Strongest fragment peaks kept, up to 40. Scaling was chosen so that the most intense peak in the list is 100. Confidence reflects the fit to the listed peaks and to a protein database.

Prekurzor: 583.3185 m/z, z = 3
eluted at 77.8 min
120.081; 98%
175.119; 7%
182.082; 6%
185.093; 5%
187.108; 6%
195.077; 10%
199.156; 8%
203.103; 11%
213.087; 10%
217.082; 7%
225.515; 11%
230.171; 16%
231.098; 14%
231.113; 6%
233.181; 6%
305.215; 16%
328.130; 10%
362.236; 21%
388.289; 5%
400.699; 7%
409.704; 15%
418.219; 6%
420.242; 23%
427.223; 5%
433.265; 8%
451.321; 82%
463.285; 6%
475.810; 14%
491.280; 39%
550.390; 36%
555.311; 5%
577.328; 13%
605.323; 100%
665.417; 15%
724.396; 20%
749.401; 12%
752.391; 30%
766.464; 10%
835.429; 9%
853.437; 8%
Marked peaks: 451.321: y1; 550.390: y2; 665.417: y3; 766.464: y4; 362.236: b1; 491.280: b2; 605.323: b3; 752.391: b4; 853.437: b5; 835.429: b5-H2O; 463.285: a2; 577.328: a3; 724.396: a4; 203.103: internal TE-CO; 213.087: internal TE-H2O; 217.082: internal TD; 231.098: internal TE; 120.081: imm. F; 305.215: intact tag
Plausible peptides:
1) [+304.2071]-GENFTETDVK[+304.2071], 99%
Mods: a TMTpro tag on the N-terminus and a TMTpro tag on K10
Elemental formula: C64[13C]14H124N14[15N]4O26
Precursor error: +2.9 ppm
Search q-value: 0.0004
Protein's organism: Rattus norvegicus
Observed mass: 1746.934 Da

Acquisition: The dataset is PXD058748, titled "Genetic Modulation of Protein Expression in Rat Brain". Taxon: Rattus norvegicus. Conditions of this sample: material: whole brain. Protease for the digest: trypsin. The measurements used Orbitrap Fusion as the mass spectrometer and HCD for fragmentation.